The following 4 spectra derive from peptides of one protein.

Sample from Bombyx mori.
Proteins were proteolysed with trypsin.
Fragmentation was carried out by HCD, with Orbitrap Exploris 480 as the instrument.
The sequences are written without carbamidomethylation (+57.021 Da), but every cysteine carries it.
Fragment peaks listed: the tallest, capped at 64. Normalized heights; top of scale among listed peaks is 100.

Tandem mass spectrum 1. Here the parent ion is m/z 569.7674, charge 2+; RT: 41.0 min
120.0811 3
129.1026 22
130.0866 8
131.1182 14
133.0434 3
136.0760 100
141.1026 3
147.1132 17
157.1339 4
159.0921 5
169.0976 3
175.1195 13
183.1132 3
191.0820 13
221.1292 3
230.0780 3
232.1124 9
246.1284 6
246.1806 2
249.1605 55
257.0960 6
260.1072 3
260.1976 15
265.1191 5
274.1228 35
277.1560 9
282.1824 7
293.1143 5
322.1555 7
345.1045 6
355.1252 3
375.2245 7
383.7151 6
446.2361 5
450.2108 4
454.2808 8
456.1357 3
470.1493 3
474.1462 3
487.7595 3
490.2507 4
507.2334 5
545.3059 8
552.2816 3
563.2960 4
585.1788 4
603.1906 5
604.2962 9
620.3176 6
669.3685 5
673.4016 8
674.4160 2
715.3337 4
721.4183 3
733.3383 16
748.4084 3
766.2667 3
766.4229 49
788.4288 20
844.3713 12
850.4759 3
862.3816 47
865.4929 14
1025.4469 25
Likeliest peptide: LYEENDDLK
Conf.: 99%
Peak labels: 129.1026 is y1-18; 130.0866 is y1-17; 136.0760 is Y immonium; 147.1132 is y1; 230.0780 is int(ND); 249.1605 is a2; 260.1976 is y2; 265.1191 is int(YE-28); 277.1560 is b2; 293.1143 is int(YE); 345.1045 is int(NDD); 375.2245 is y3; 474.1462 is int(ENDD); 490.2507 is y4; 604.2962 is y5; 715.3337 is y6-18; 733.3383 is y6; 844.3713 is y7-18; 862.3816 is y7; 1025.4469 is y8

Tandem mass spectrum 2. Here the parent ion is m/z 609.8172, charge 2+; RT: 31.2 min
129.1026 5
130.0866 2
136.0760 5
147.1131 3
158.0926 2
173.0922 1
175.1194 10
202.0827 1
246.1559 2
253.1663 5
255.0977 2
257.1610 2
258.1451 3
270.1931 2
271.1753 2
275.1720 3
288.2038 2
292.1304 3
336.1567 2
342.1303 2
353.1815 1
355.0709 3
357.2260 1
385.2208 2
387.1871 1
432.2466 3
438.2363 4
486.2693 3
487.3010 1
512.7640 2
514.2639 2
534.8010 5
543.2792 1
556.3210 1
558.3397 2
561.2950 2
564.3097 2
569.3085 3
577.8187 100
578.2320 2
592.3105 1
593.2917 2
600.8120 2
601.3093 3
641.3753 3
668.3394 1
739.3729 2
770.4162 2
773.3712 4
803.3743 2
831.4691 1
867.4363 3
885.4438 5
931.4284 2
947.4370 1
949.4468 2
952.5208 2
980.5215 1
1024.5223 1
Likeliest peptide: LRDEM(ox)AAQLR
Conf.: 99%
Peak labels: 158.0926 is y1-17; 175.1194 is y1; 253.1663 is b2-17; 270.1931 is b2; 271.1753 is y2-17; 288.2038 is y2; 357.2260 is a3; 385.2208 is b3; 486.2693 is a4; 487.3010 is y4; 514.2639 is b4; 558.3397 is y5; 577.8187 is parent-64(2+); 600.8120 is parent-18(2+); 601.3093 is parent-17(2+); 641.3753 is y6-64; 668.3394 is b6-64; 739.3729 is b7-64; 770.4162 is y7-64; 803.3743 is b7; 867.4363 is b8-64; 885.4438 is y8-64; 931.4284 is b8; 949.4468 is y8; 980.5215 is b9-64

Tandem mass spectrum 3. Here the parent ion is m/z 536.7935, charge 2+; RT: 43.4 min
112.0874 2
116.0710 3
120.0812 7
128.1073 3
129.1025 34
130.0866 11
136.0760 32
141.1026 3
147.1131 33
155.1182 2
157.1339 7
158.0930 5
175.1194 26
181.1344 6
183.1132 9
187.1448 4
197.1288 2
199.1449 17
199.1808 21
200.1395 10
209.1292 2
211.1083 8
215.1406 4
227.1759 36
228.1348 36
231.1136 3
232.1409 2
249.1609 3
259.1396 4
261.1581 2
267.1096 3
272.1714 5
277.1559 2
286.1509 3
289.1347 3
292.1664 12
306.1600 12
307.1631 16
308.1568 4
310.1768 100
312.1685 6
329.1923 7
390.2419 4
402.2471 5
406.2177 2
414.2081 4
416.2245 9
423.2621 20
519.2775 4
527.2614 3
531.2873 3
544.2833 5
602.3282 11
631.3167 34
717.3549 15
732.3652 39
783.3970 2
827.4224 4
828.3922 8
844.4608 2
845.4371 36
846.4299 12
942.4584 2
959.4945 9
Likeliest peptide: LNLTSQSPGR
Conf.: 99%
Peak labels: 112.0874 is R-17 immonium; 158.0930 is y1-17; 175.1194 is y1; 200.1395 is a2; 211.1083 is b2-17; 228.1348 is b2; 232.1409 is y2; 312.1685 is y3-17; 329.1923 is y3; 416.2245 is y4; 527.2614 is y5-17; 544.2833 is y5; 631.3167 is y6; 732.3652 is y7; 942.4584 is y9-17; 959.4945 is y9

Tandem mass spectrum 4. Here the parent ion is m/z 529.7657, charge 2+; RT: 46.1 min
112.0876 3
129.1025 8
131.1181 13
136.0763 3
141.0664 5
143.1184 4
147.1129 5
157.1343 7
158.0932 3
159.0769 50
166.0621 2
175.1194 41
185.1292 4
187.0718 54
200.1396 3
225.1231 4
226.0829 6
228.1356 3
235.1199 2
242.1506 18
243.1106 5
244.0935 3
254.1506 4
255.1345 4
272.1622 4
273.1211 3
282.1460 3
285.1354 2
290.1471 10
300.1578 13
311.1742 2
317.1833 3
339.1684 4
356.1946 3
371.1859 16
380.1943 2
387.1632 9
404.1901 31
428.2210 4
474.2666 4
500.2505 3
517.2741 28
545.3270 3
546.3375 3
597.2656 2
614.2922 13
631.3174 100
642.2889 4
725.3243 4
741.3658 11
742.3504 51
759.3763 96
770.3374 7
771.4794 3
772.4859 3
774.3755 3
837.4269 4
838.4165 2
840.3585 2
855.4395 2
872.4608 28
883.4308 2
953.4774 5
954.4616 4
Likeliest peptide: DALQNLNDR
Conf.: 99%
Peak labels: 112.0876 is R-17 immonium; 157.1343 is int(AL-28); 158.0932 is y1-17; 159.0769 is a2; 175.1194 is y1; 185.1292 is int(AL); 187.0718 is b2; 200.1396 is int(NL-28); 228.1356 is int(NL); 242.1506 is int(LQ); 243.1106 is int(QN); 272.1622 is a3; 273.1211 is y2-17; 282.1460 is b3-18; 290.1471 is y2; 300.1578 is b3; 356.1946 is int(LQN); 371.1859 is y6-18(2+); 380.1943 is y6(2+); 387.1632 is y3-17; 404.1901 is y3; 500.2505 is y4-17; 517.2741 is y4; 614.2922 is y5-17; 631.3174 is y5; 741.3658 is y6-18; 742.3504 is y6-17; 759.3763 is y6; 855.4395 is y7-17; 872.4608 is y7

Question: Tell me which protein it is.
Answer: Lamin Dm0 (101743323, A0A8R1WPW6).

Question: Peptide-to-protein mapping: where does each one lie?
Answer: DALQNLNDR (62-70), LYEENDDLK (138-146), LRDEMAAQLR (377-386), LNLTSQSPGR (416-425).

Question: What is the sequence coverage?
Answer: Together they cover 38 out of 620 residues (6%).